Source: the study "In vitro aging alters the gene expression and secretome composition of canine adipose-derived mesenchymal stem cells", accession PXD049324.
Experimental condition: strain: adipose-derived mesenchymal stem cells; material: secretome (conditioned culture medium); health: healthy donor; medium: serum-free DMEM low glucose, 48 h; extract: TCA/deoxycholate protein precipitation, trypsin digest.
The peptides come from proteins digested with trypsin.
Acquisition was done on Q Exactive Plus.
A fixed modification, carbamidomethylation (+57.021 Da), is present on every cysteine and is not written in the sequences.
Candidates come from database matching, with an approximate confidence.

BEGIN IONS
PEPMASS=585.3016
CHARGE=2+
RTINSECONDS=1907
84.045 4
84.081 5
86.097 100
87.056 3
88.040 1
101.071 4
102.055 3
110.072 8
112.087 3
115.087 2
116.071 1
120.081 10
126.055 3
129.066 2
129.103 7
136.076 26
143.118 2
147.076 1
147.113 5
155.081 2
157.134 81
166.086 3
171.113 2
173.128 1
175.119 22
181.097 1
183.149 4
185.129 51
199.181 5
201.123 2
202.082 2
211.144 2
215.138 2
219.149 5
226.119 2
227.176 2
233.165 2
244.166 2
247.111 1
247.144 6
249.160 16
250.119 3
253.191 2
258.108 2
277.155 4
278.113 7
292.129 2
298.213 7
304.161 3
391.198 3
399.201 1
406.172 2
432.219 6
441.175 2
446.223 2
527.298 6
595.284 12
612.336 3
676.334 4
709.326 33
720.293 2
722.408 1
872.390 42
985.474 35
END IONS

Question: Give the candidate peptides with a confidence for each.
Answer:
- AILYNYQER 99%

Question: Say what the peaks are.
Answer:
84.045,imm. E-H2O
86.097,imm. L/I
87.056,imm. N
101.071,imm. Q
102.055,imm. E
112.087,imm. R-NH3
136.076,imm. Y
157.134,a2
175.119,y1
185.129,b2
199.181,int. IL-CO
227.176,int. IL
249.160,int. LY-CO
250.119,int. YN-CO
258.108,int. QE
277.155,int. LY
278.113,int. YN
292.129,int. YQ
298.213,b3
304.161,y2
391.198,int. LYN
406.172,int. NYQ
432.219,y3
441.175,int. YNY
595.284,y4
709.326,y5
872.390,y6
985.474,y7

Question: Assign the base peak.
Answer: That peak, m/z 86.097, is imm. L/I: the immonium ion of leucine or isoleucine.

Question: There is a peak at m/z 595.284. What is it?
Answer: m/z: 595.284 | Ion: y4 | Description: the last 4 residues (YQER), charge 1+

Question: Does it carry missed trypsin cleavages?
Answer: The peptide contains none.

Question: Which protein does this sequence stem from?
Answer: Complement C3 (C3, A0A8C0NYP3), residues 899 to 907.